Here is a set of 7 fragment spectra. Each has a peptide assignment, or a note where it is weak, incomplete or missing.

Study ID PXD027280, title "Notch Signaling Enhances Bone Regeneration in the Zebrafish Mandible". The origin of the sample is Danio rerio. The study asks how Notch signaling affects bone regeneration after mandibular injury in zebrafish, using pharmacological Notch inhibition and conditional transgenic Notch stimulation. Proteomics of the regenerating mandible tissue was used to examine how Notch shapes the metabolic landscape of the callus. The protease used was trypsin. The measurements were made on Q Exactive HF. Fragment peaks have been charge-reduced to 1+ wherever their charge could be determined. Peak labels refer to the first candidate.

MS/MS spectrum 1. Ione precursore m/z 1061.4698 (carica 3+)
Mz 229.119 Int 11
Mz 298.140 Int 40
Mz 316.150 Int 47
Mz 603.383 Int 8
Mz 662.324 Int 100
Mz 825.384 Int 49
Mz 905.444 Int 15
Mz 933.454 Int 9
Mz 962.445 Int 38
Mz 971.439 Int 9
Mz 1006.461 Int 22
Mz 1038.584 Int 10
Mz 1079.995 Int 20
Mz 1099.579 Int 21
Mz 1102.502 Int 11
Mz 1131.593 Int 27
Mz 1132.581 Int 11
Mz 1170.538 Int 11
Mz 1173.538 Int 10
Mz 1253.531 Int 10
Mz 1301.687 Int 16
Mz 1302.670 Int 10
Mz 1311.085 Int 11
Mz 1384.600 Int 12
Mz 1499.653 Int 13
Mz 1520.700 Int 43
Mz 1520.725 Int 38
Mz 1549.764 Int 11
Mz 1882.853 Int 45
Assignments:
229.119	int. EV
298.140	b(3)-H2O
316.150	b(3)
662.324	y(5)
825.384	y(6)
962.445	y(7)
1006.461	y(17)++
1079.995	y(18)++
1520.725	y(12)
1882.853	y(16)
Possible sequences:
1. VSEVFDC[Carbamidomethyl]WFESGSMPYAQVHYPFENR at M+1 - 90%
Bond coverage: 8 of 25
From protein: Isoleucine--tRNA ligase, cytoplasmic (iars1, A0A8N7UZX0)
Protein positions: 520-545
Residues whose order the peaks leave open: V1-E3, V4-W8, S11-M14, P15-V19, P22-R26

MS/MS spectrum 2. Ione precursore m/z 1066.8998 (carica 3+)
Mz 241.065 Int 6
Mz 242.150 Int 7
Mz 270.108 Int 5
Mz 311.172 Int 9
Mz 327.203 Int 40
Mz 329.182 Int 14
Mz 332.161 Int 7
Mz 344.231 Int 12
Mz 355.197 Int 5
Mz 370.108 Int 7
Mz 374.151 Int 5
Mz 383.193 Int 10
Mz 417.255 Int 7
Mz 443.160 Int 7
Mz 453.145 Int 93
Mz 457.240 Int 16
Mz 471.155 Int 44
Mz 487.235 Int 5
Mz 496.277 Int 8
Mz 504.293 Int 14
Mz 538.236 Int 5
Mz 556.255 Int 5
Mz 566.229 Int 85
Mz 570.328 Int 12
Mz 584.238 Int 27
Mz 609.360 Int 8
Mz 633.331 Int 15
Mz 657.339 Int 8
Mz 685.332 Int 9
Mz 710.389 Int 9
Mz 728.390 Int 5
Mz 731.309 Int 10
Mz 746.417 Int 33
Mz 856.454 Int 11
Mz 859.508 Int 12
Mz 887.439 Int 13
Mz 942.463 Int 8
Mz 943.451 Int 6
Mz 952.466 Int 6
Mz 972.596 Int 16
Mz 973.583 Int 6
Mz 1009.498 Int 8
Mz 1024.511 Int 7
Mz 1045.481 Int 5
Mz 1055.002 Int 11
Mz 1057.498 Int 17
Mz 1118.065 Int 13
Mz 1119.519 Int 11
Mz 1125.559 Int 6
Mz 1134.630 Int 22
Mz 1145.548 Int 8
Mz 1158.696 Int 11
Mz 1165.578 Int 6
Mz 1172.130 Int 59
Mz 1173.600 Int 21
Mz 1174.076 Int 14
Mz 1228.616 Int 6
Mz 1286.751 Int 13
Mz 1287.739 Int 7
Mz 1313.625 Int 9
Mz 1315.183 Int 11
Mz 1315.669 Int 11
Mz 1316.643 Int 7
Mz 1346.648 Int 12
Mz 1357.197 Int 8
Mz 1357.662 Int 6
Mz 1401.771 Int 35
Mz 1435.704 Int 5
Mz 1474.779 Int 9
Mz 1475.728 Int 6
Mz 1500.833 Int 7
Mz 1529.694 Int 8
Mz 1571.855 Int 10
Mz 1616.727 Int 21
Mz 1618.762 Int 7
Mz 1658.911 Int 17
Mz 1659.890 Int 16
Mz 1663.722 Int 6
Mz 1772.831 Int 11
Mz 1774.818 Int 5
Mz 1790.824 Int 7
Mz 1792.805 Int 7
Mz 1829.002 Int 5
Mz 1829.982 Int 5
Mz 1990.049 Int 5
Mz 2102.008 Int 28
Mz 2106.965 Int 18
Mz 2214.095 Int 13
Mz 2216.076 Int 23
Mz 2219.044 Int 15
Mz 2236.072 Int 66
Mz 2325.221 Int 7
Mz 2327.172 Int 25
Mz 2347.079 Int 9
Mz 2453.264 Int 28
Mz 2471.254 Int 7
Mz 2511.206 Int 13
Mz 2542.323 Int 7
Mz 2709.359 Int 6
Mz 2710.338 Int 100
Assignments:
311.172	b(3)-H2O
329.182	b(3)
355.197	int. PGSL
417.255	y(3)
457.240	b(4)
504.293	y(4)
570.328	b(5)
633.331	y(5)
710.389	b(7)-H2O
728.390	b(7)
746.417	y(6)
856.454	b(8)
859.508	y(7)
972.596	y(8)
1158.696	y(10)
1172.130	y(22)++
1286.751	y(11)
1315.183	y(25)++
1401.771	y(12)
1500.833	y(13)
1571.855	y(14)
1658.911	y(15)
1829.002	y(17)
2325.221	y(22)-H2O
2453.264	b(24)
2471.254	y(23)
2542.323	y(24)
Possible sequences:
1. NTLQLSAQPGSLC[Carbamidomethyl]GLSAVDQSVLILESGK[Carbamidomethyl]R - 70%

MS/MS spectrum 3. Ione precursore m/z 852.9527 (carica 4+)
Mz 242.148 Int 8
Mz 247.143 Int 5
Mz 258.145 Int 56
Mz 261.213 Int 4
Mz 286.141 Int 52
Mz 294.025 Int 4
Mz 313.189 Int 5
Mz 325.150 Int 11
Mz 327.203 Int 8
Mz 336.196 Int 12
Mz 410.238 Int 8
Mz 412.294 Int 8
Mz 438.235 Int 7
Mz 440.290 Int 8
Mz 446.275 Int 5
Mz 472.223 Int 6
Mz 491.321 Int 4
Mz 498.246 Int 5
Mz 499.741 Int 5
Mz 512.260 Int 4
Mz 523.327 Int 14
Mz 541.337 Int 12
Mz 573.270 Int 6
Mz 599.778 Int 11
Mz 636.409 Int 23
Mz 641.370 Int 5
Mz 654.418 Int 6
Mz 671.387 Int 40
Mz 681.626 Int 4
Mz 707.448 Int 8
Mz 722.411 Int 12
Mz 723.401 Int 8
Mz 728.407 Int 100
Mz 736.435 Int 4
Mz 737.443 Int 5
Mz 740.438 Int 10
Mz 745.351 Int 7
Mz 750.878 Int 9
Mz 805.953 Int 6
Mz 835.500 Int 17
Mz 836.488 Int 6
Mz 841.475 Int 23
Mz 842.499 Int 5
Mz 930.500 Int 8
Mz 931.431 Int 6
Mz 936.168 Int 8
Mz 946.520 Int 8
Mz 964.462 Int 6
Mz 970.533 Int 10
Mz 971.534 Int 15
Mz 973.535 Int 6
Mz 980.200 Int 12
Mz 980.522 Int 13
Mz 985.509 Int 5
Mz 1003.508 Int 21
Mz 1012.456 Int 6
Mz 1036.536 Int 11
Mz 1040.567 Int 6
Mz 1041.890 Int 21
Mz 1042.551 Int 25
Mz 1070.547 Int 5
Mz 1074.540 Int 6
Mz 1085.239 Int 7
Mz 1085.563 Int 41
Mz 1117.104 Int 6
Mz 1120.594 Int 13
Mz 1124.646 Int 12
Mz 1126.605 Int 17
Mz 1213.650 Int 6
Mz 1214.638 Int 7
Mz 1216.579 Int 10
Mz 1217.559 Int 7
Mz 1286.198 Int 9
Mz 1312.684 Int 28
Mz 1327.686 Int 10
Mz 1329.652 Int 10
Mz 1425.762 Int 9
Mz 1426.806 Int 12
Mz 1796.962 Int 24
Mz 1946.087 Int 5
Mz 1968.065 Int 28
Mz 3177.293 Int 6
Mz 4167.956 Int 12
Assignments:
258.145	a(2)
286.141	b(2)
313.189	int. QAL
336.196	y(6)++
410.238	int. PQAL
446.275	y(4)
472.223	b(3)
573.270	b(4)
599.778	b(10)-H2O++
671.387	y(6)
728.407	y(7)
805.953	y(15)++
841.475	y(8)
946.520	y(17)-H2O++
970.533	y(9)
1040.567	y(19)++
1041.890	y(28)+++
1085.563	y(10)
1216.579	b(10)
1312.684	y(12)
1329.652	b(11)
1425.762	y(13)
1796.962	y(16)
Possible sequences:
1. [Carbamidomethyl]-VEWTDAERTAILGLWGKLNIDEIGPQALSR - 65%
2. VE[Carbamidomethyl]WTDAERTAILGLWGKLNIDEIGPQALSR - 10%
The site of the modification is ambiguous.

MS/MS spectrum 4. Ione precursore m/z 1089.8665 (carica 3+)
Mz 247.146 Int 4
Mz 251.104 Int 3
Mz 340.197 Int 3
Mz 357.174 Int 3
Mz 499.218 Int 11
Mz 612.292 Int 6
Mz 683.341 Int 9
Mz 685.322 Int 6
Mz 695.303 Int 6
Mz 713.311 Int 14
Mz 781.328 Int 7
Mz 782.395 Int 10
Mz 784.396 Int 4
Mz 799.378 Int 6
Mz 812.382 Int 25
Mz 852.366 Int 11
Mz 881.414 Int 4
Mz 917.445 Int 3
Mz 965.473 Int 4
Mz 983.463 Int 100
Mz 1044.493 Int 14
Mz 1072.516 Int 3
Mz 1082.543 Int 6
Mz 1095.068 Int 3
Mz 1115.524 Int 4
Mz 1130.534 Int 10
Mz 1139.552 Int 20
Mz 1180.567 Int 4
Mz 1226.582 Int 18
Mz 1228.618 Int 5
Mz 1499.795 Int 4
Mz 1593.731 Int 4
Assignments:
247.146	int. FV
782.395	b(16)++
965.473	y(18)++
983.463	y(8)
1082.543	y(9)
1130.534	y(22)-H2O++
1139.552	y(22)++
1226.582	y(24)++
Possible sequences:
1. KVWLGETSSAYGGGAVGLSDTFVAGFM[Oxidation]WLDK at M+2 - 60%

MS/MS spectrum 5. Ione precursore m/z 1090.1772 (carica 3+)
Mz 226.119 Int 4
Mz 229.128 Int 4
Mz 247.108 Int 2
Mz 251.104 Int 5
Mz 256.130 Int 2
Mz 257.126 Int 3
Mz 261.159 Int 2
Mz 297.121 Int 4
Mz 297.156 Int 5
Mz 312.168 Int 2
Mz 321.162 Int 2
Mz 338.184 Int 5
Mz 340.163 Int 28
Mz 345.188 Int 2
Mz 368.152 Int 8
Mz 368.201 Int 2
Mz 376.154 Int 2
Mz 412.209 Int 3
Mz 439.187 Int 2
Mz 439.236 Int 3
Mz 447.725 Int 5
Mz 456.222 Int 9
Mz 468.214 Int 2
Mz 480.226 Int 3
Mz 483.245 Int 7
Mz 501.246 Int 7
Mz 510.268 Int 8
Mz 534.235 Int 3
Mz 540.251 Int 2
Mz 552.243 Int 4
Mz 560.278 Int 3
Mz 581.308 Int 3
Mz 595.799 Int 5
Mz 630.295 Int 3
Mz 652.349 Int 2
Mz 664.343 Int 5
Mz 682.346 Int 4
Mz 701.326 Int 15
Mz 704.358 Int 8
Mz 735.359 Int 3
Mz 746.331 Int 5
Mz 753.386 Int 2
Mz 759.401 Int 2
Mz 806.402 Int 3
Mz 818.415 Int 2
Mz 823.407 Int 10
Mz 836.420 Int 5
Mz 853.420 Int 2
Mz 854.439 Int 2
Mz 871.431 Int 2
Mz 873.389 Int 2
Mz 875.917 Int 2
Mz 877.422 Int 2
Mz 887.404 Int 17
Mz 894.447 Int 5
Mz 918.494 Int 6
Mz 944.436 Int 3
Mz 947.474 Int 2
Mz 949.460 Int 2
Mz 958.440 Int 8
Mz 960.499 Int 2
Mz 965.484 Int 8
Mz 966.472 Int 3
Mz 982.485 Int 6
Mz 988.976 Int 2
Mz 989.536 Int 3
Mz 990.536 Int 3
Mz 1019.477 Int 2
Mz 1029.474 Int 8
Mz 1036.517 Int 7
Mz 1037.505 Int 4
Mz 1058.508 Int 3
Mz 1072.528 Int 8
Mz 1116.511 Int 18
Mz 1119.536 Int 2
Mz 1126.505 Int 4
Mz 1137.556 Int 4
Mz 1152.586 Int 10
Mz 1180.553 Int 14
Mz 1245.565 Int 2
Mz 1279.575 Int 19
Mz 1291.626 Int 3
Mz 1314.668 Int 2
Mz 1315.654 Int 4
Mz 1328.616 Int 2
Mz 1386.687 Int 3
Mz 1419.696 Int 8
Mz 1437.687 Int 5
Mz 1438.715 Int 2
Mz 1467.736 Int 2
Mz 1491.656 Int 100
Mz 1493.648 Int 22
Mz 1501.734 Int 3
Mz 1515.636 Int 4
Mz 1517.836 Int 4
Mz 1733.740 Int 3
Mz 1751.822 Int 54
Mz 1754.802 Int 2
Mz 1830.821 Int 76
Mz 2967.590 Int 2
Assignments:
226.119	int. PQ
251.104	int. YS
257.126	int. GQA
297.121	b(3)-NH3
297.156	int. APQ
321.162	y(2)-NH3
338.184	y(2)
340.163	int. QPGG
368.152	b(4)-NH3
439.187	b(5)-NH3
456.222	b(5)
501.246	y(3)
510.268	int. PQAAAA
552.243	int. PGGQPD
630.295	y(4)
701.326	y(5)
746.331	y(12)++
823.407	b(9)
877.422	b(10)-NH3
887.404	y(6)
894.447	b(10)
947.474	b(11)-H2O
958.440	y(7)
965.484	b(11)
1019.477	b(12)-NH3
1029.474	y(8)
1036.517	b(12)
1116.511	y(9)
1137.556	b(13)
1279.575	y(10)
1291.626	b(15)-H2O
1419.696	b(16)-H2O
1491.656	y(12)
1733.740	y(15)
1830.821	y(16)
Possible sequences:
1. QGQAAPQAAAAATATQPGGQPDYSAAWAEYYR at M+1 - 99%
Bond coverage: 18 of 31
From protein: Far upstream element-binding protein 1 isoform X2 (fubp1, A0AB32TYL8)
Protein positions: 612-643
Residues whose order the peaks leave open: Q1-A5, P6-A9, A14-Q16, G18-Q20, P21-D22, Y31-R32

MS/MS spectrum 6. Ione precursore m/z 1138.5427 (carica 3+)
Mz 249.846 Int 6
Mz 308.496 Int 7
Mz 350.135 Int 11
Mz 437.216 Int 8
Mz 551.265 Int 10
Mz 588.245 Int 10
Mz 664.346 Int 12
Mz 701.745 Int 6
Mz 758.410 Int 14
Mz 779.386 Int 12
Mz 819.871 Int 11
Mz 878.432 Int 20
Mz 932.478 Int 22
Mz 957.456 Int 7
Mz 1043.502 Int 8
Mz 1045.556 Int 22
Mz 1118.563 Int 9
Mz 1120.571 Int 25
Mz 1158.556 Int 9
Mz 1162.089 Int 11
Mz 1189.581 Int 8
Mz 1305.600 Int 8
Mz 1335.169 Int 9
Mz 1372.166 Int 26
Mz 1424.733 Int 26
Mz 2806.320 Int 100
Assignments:
350.135	b(3)
588.245	b(6)-H2O
664.346	y(11)++
1424.733	y(12)
2806.320	y(23)
Possible sequences:
1. FSDAGQPM[Oxidation]SFTLEFHFEPNDFFTQTILTK at M+2 - 45%
2. FSDAGQP[Oxidation]MSFTLEFHFEPNDFFTQTILTK at M+2 - 15%
The site of the modification is ambiguous.

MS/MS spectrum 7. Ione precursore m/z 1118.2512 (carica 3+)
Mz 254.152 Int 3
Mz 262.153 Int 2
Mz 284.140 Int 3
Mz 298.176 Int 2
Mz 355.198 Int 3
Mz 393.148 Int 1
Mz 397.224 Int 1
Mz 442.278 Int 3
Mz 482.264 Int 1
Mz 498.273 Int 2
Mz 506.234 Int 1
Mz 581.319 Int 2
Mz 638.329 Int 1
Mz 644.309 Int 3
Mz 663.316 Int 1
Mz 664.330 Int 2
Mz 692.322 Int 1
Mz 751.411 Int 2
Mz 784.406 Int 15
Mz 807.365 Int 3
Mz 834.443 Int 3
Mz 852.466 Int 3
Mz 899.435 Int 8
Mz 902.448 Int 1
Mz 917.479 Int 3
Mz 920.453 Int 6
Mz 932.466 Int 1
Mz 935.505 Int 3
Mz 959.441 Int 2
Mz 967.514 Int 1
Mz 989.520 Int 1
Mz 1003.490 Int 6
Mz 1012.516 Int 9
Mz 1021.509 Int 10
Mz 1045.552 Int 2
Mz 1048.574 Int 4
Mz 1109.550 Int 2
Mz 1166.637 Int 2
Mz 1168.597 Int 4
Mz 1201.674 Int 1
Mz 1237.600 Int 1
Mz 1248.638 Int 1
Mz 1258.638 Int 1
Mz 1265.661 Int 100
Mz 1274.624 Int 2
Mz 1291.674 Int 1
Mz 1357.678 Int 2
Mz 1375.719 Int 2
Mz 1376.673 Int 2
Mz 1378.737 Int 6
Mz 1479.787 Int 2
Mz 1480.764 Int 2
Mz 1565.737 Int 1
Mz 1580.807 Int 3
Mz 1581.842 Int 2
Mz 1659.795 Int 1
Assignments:
254.152	int. PGV
284.140	int. PW
298.176	int. SPI
355.198	b(4)
397.224	int. PWI
442.278	y(4)
482.264	int. PGVID
498.273	int. TPWI
638.329	int. PGVTPW
644.309	b(7)
663.316	int. PISAMY
784.406	y(8)
807.365	b(8)
899.435	y(9)
902.448	b(9)-H2O
920.453	b(9)
1003.490	b(10)-H2O
1012.516	y(10)
1021.509	b(10)
1168.597	y(12)
1248.638	y(13)-NH3
1265.661	y(13)
1357.678	b(14)-H2O
1378.737	y(14)
1479.787	y(15)
Possible sequences:
1. GSPISAMYLTPGVTPWITTLPGVIDGGNNPGIR at M+1 - 90%
Bond coverage: 13 of 32
From protein: Acid sphingomyelinase-like phosphodiesterase (smpdl3b, A0A8M1P530)
Protein positions: 293-325
Residues whose order the peaks leave open: G1-I4, S5-M7, P11-T18, G22-V23, G26-N29, P30-R33